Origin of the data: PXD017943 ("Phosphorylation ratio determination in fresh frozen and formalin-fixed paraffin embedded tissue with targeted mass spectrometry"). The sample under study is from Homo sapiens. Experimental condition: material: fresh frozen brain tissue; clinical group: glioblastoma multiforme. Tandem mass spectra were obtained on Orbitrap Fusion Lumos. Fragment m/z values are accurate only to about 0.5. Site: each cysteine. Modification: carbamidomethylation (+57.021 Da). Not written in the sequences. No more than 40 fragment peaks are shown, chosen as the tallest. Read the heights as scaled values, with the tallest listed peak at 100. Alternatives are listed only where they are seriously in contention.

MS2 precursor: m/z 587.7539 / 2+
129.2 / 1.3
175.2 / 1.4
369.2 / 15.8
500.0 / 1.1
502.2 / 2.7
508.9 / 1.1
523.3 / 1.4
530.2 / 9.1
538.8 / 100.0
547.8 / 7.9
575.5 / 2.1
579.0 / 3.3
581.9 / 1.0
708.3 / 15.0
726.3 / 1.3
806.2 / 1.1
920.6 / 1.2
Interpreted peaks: 175.2 -> y1 +R, 369.2 -> y3 +PP, 502.2 -> b4, 806.2 -> b6 +HS(ph), 575.5 -> y5-H3PO4, 920.6 -> y8-H3PO4, 708.3 -> b6-H3PO4, 129.2 -> a1, 538.8 -> precursor-H3PO4²⁺, 579.0 -> precursor-H2O²⁺
Top candidate: RSEEHS(ph)PPR (confident, 98%)
PTMs: phosphorylation on S6
Theoretical neutral mass: 1173.4928 Da
Error: +0.4 ppm
Explained intensity: 86%
Protein match: RNA-binding protein 12B (RBM12B, Q8IXT5)
Position in protein: 249-257
Species: Homo sapiens
Observed mass: 1173.493 Da